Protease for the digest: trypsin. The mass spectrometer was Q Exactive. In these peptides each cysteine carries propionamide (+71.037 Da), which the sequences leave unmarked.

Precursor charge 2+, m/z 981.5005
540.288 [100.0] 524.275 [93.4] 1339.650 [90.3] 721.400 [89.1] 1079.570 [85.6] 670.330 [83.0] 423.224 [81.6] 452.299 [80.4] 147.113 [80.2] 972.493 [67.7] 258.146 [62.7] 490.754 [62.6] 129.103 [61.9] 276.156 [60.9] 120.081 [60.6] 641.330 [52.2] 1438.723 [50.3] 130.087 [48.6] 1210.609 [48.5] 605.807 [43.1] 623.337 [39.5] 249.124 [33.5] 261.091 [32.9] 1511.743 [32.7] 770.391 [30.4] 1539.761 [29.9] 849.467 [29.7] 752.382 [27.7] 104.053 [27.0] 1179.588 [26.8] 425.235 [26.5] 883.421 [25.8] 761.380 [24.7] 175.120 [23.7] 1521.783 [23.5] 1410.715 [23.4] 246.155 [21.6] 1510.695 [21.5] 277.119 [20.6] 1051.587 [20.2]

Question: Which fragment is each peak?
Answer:
mz,ion
147.11,y_1 +K
276.16,y_2 +E
423.22,y_3 +F
524.28,y_4 +T
623.34,y_5 +V
752.38,y_6 +E
883.42,y_7 +M
1510.70,y_13
452.30,b_4
721.40,b_7 +PGD
849.47,b_8 +Q
425.24,b_8^2
490.75,b_9^2 +M
1079.57,b_10 +V
540.29,b_10^2
1210.61,b_11 +M
605.81,b_11^2
1339.65,b_12 +E
670.33,b_12^2
1438.72,b_13 +V
1539.76,b_14 +T
770.39,b_14^2
129.10,y_1-H2O
130.09,y_1-NH3
258.15,y_2-H2O
761.38,b_14-H2O^2
972.49,precursor-H2O^2
249.12,internal TF
261.09,internal ME
277.12,internal FE
104.05,M immonium
120.08,F immonium

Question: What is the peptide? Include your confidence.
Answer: RPVVPGDQMVMEVTFEK
Match probability: 0.99
Alternatives: -

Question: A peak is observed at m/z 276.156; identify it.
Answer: The ion at m/z 276.156 is y_2, corresponding to the last 2 residues (EK), charge 1+.